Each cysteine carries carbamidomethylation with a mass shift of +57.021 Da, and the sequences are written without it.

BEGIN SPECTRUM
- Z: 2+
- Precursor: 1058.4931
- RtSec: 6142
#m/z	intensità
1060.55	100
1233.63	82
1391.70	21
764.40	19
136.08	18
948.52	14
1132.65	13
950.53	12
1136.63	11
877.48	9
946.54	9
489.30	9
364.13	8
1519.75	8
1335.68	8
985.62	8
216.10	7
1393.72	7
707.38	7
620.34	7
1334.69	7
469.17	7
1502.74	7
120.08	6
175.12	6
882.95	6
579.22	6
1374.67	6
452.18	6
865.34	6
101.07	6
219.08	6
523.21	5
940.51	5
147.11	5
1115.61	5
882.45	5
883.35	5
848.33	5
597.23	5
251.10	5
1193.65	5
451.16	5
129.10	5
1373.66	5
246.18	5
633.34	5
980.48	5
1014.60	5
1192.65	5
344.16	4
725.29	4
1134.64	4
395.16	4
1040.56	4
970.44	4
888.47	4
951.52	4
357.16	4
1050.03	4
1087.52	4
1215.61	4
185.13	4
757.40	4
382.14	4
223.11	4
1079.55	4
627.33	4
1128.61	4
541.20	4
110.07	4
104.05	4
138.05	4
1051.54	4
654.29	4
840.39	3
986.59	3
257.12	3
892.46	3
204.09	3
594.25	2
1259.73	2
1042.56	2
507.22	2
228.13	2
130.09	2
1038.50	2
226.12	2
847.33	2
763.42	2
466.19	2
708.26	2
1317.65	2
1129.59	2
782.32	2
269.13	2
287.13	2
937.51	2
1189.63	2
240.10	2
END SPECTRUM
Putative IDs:
- MSYSQQGTPGMALGSMGSVVK	confident
Mods: none; Precursor error: -3.9 ppm; Share of listed intensity explained: 51%; Bonds covered: 16 of 20; Observed mass: 2114.972 Da
Peak identities:
y(1)	147.11
y(2)	246.18
y(5)	489.30
y(6)	620.34
y(7)	707.38
y(8)	764.40
y(9)	877.48
y(10)	948.52
y(11)	1079.55
y(13)	1233.63
y(14)	1334.69
y(15)	1391.70
y(16)	1519.75
b(2)	219.08
b(3)	382.14
b(4)	469.17
b(5)	597.23
b(6)	725.29
b(7)	782.32
b(8)	883.35
y(1)-H2O	129.10
y(1)-NH3	130.09
y(13)-H2O	1215.61
y(14)-NH3	1317.65
y(15)-NH3	1374.67
y(16)-NH3	1502.74
b(3)-H2O	364.13
b(4)-H2O	451.16
b(5)-H2O	579.22
b(6)-NH3	708.26
b(8)-H2O	865.34
AL internal	185.13
SQ internal	216.10
SY-CO internal	223.11
SY internal	251.10
QQ internal	257.12
QGT-H2O internal	269.13
QGT internal	287.13
SQQ internal	344.16
PGMA internal	357.16
SYSQ internal	466.19
YSQQ internal	507.22
imm Q	101.07
imm M	104.05
imm Y	136.08
y(14) isotope	1335.68

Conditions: Organism of origin: Homo sapiens. The peptide ions were fragmented by HCD.